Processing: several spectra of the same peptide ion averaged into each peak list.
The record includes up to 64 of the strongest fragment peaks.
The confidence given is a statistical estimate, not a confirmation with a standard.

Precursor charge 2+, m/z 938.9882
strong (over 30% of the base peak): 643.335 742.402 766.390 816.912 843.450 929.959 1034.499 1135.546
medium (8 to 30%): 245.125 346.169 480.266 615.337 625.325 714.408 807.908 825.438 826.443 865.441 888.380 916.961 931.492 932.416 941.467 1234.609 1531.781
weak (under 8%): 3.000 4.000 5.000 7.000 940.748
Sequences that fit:
1. FPTPSLVTPPEYASVGSK	90%
Molecular formula: C87H133N19O27 | Theoretical neutral mass: 1875.9618 Da | Intensity explained: 85% | Bonds covered: 6 of 17
Annotation:
b2: 245.125
b3: 346.169
a6: 615.337
b6-H2O: 625.325
b6: 643.335
a7: 714.408
b7: 742.402
y15^2: 766.390
y16-H2O^2: 807.908
y16^2: 816.912
b8-H2O: 825.438
b8: 843.450
y17^2: 865.441
prec-H2O^2: 929.959
y10: 1034.499
y11: 1135.546
y12: 1234.609
y15: 1531.781

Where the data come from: The sample was sourced from Zea mays. MS2 fragmentation method: CID.